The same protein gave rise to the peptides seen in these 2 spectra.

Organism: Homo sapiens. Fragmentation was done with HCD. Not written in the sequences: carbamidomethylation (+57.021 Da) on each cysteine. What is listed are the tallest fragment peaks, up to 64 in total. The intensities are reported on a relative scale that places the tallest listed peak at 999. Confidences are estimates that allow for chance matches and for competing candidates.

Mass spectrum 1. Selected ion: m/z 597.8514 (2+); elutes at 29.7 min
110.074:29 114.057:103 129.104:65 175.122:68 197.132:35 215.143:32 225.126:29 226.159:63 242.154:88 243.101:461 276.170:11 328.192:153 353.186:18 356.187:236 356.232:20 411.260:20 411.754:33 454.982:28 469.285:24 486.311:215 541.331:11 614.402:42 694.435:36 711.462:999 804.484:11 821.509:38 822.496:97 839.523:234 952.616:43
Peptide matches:
1. (ac)-AEIQPKPLTR, probability 0.99
Annotation: 114.057: b1, 175.122: y1, 197.132: int. LT-H2O, 215.143: int. LT, 226.159: int. PK, 242.154: int. IQ, 243.101: b2, 276.170: y2, 328.192: a3, 356.187: b3, 356.232: y6^2+, 411.260: y7-H2O^2+, 411.754: y7-NH3^2+, 469.285: y4-NH3, 486.311: y4, 541.331: y9^2+, 694.435: y6-NH3, 711.462: y6, 821.509: y7-H2O, 822.496: y7-NH3, 839.523: y7, 952.616: y8

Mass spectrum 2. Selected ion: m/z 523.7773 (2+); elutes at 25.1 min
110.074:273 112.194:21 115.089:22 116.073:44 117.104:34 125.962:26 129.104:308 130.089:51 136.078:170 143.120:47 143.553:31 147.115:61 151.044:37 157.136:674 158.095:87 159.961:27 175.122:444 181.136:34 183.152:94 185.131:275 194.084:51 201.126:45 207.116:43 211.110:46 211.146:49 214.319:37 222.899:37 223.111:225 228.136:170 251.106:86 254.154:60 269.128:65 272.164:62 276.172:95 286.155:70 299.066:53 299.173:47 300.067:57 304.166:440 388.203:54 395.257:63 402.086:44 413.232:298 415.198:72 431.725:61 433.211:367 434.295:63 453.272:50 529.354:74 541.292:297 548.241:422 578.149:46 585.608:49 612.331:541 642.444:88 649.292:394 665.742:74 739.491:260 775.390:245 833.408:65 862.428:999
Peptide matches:
1. ALSYAQHTR, probability 0.99
Annotation: 110.074: imm H, 136.078: imm Y, 157.136: a2, 158.095: y1-NH3, 175.122: y1, 185.131: b2, 201.126: int. LS, 223.111: int. SY-CO, 251.106: int. SY, 254.154: b3-H2O, 272.164: b3, 276.172: y2, 388.203: y6^2+, 413.232: y3, 541.292: y4, 612.331: y5, 775.390: y6, 862.428: y7

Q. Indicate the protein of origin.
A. WD repeat and FYVE domain-containing protein 2 (WDFY2, Q96P53).

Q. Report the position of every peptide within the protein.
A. AEIQPKPLTR (3-12), ALSYAQHTR (247-255).

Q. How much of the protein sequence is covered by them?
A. Residues covered: 19; residues in the protein: 400; coverage: 5%.